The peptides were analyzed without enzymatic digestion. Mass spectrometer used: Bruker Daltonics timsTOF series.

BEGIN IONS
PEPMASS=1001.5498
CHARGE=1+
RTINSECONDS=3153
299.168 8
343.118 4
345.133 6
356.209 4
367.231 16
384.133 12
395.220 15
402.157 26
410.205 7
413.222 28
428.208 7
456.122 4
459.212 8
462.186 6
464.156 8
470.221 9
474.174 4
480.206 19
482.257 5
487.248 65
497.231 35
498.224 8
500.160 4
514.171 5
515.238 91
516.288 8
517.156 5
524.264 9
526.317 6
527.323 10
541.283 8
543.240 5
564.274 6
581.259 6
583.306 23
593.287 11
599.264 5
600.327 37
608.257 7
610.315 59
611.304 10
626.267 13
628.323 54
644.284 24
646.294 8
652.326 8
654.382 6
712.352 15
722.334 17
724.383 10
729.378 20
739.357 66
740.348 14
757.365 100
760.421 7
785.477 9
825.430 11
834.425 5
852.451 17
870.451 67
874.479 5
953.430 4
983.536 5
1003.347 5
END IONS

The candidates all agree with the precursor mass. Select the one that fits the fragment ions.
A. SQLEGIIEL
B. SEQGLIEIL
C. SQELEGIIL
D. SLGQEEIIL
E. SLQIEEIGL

Choice B, SEQGLIEIL.

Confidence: high
Annotated peaks: 299.168 -> internal QGL; 345.133 -> b_3; 356.209 -> y_3-H2O; 402.157 -> b_4; 428.208 -> internal EQGL; 487.248 -> a_5; 497.231 -> b_5-H2O; 498.224 -> b_5-NH3; 515.238 -> b_5; 600.327 -> a_6; 610.315 -> b_6-H2O; 611.304 -> b_6-NH3; 628.323 -> b_6; 729.378 -> a_7; 739.357 -> b_7-H2O; 740.348 -> b_7-NH3; 757.365 -> b_7; 785.477 -> y_7; 852.451 -> b_8-H2O; 870.451 -> b_8; 983.536 -> p-H2O